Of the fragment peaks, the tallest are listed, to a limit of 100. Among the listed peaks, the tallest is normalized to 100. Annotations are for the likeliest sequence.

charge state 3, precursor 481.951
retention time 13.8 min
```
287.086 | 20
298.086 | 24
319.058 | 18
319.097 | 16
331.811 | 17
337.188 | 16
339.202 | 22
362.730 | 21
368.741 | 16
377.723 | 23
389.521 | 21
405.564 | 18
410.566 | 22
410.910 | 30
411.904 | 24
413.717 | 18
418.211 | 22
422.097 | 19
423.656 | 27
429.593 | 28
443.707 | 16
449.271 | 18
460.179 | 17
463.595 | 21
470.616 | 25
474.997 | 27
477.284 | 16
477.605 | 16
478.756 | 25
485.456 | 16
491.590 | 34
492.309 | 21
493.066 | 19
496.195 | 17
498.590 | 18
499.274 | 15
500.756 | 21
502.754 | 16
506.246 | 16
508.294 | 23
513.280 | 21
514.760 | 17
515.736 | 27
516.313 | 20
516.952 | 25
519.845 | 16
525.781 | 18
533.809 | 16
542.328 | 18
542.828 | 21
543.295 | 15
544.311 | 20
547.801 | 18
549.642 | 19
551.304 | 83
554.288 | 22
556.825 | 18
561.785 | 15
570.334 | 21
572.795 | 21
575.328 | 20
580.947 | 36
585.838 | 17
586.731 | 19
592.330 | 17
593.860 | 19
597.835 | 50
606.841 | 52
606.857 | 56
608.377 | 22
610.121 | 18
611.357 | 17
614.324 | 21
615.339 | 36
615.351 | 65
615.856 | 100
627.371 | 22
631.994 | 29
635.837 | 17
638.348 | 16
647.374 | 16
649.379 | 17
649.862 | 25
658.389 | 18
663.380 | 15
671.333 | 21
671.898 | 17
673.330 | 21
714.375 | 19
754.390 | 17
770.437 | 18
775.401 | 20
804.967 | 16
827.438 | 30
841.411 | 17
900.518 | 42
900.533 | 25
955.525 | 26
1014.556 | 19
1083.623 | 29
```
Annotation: 499.27 (y9-NH3(2+)); 516.31 (y5); 544.31 (b5); 551.30 (y10(2+)); 556.83 (b10(2+)); 606.84 (y11-NH3(2+)); 615.35 (y11(2+)); 649.38 (b12(2+)); 663.38 (y12-NH3(2+)); 671.90 (y12(2+)); 900.53 (y8); 1014.56 (y9)
Peptide candidates:
1. TIKSNLDRALGKQ, 0.99
Molecular formula: C61H110N20O20
Calculated mass: 1442.8205 Da
Share of listed intensity explained: 16%
Precursor neutral mass: 1442.831 Da

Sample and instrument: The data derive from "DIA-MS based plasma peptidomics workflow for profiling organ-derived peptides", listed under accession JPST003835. Sample source (organism): Mus musculus. The sample: material: liver; extract: endogenous peptide extract. Data were acquired on peptides that had not been treated with a protease. MS/MS acquired on timsTOF HT.